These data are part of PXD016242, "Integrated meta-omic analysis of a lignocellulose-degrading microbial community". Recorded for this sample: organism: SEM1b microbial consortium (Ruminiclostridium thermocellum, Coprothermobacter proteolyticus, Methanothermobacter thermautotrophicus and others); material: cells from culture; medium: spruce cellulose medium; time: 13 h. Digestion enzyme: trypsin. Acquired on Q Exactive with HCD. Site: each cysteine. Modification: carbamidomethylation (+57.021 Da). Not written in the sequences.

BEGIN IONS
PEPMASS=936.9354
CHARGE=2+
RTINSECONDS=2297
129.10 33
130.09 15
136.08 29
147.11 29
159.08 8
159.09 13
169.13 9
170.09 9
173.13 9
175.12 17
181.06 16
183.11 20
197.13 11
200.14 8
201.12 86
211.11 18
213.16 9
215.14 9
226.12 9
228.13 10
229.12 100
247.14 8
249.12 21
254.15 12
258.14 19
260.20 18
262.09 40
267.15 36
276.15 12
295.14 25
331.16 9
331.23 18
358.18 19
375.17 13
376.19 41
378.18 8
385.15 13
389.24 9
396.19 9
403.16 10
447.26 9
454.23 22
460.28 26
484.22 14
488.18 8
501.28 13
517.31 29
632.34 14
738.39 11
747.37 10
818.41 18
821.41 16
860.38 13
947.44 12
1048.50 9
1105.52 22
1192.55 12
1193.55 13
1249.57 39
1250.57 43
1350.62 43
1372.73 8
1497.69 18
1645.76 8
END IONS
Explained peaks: 129.10 [y(1)-H2O] | 130.09 [y(1)-NH3] | 147.11 [y(1)] | 159.08 [internal TG] | 159.09 [imm W] | 201.12 [a(2)] | 211.11 [b(2)-H2O] | 229.12 [b(2)] | 247.14 [internal VF] | 249.12 [internal FT] | 260.20 [y(2)] | 267.15 [internal FF-CO] | 295.14 [internal FF] | 331.23 [y(3)] | 358.18 [b(3)-H2O] | 376.19 [b(3)] | 378.18 [internal FFT-H2O] | 396.19 [internal FFT] | 488.18 [internal ADN[Deamidated]W] | 517.31 [y(4)] | 632.34 [y(5)] | 747.37 [y(6)] | 818.41 [y(7)] | 947.44 [y(8)] | 1048.50 [y(9)] | 1105.52 [y(10)] | 1192.55 [y(11)] | 1193.55 [y(11) isotope] | 1249.57 [y(12)] | 1250.57 [y(12) isotope] | 1350.62 [y(13)] | 1497.69 [y(14)]
Putative peptide: EVFFTGSGTEADN[Deamidated]WAIK
How sure: 0.99
Monoisotopic mass: 1871.8578 Da
Mass error: -0.8 ppm
Cleavages seen: 15 of 16
Protein match: Cysteine desulfurase IscS (iscS, A3DDC6)
Taxon: Acetivibrio thermocellus
Measured neutral mass: 1871.856 Da